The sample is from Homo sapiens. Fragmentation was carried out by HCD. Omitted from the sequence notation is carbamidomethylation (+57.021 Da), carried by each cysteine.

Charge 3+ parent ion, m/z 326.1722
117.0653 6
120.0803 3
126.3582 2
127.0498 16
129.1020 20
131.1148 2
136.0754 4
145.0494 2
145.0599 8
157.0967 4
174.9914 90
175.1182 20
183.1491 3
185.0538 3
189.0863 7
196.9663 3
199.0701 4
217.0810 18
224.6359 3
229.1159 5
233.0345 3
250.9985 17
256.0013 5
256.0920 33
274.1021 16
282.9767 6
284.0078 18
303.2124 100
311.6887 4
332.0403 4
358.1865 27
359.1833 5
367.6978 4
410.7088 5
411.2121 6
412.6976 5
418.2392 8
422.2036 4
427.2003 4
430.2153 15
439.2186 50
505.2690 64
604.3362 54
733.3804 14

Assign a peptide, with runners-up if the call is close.
VGSEVSDKR
Certainty: very high, 99%

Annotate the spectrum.
117.0653,int(GS-CO)
127.0498,int(GS-H2O)
129.1020,a2
145.0599,int(GS)
157.0967,b2
175.1182,y1
189.0863,int(SE-CO)
199.0701,int(SE-H2O)
217.0810,int(SE)
229.1159,int(EV)
256.0920,int(GSE-H2O)
274.1021,int(GSE)
303.2124,y2
358.1865,y6-H2O^2+
410.7088,y7^2+
418.2392,y3
430.2153,y8-H2O^2+
439.2186,y8^2+
505.2690,y4
604.3362,y5
733.3804,y6

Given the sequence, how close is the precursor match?
Compared with the calculated m/z (326.1735), the error amounts to -3.8 ppm.

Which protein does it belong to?
Lymphotactin (XCL1, P47992), residues 22 to 30.

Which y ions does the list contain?
y1, y2, y3, y4, y5, y6, y7 and y8.

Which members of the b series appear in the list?
b2.